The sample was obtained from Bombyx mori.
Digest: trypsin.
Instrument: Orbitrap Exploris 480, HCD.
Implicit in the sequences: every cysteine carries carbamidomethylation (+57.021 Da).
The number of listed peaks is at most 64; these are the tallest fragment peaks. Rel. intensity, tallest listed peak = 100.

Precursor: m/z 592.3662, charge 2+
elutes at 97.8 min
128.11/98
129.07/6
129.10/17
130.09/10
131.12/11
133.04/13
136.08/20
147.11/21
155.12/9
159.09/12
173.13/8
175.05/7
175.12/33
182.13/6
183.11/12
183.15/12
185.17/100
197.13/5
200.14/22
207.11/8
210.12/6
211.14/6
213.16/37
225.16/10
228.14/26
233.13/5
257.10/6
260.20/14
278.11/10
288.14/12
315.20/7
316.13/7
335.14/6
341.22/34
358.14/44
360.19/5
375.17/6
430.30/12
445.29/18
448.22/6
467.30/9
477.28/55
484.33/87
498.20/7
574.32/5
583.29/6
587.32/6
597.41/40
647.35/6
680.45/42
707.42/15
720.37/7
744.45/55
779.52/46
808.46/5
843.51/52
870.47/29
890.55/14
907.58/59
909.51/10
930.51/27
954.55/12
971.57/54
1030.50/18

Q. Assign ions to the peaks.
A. 175.12: y1 +R, 484.33: y4 +PLV, 597.41: y5 +L, 744.45: y6 +M[+15.9949], 843.51: y7 +V, 971.57: y8 +Q, 213.16: b2 +LV, 341.22: b3 +Q, 587.32: b5 +VM[+15.9949], 467.30: y4-NH3, 680.45: y6-CH4SO, 779.52: y7-CH4SO, 907.58: y8-CH4SO, 954.55: y8-NH3, 185.17: a2, 360.19: internal-VM[+15.9949]L, 375.17: internal-QVM[+15.9949]

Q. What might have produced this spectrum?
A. LVQVM[+15.9949]LPLVR
Confidence: 0.99

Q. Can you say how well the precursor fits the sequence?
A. +1.7 ppm, based on a calculated m/z of 592.3652.

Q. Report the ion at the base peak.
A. The annotation at m/z 185.17 is a2, which stands for the first 2 residues (LV), charge 1+, minus CO.

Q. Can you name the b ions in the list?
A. b2, b3 and b5.